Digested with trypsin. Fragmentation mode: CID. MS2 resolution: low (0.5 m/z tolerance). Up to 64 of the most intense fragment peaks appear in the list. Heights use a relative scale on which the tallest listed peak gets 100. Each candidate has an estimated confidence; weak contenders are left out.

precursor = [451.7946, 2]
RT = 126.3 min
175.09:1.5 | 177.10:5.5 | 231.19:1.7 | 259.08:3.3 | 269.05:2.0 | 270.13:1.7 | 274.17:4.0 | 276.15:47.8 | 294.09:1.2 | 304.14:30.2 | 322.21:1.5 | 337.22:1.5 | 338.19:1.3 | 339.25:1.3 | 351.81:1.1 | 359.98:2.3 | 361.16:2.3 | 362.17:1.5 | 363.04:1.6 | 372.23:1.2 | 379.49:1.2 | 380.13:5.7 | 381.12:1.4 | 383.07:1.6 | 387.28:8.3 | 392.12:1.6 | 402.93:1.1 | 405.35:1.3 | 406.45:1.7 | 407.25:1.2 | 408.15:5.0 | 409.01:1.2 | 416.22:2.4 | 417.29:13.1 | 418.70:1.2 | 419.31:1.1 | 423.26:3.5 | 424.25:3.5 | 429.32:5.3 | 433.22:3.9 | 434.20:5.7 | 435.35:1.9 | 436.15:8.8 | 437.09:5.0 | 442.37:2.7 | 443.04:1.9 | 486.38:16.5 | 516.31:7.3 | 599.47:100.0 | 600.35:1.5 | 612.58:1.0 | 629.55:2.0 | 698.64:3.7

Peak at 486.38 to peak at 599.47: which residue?
The residue mass of leucine or isoleucine (L/I) is 113.08, which matches the gap of 113.09.

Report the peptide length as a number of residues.
Residue count: 7.

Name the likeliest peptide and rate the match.
(+57.02)-FVLVLVR
Confidence: fairly confident

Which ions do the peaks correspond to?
{"177.10": "a1", "274.17": "y2", "276.15": "a2", "304.14": "b2", "387.28": "y3", "417.29": "b3", "486.38": "y4", "516.31": "b4", "599.47": "y5", "600.35": "y5 13C", "698.64": "y6"}

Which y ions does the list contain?
y2, y3, y4, y5 and y6.

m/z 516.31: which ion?
The peak at m/z 516.31 belongs to b4, i.e. the first 4 residues (FVLV), charge 1+.

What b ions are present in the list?
b2, b3 and b4.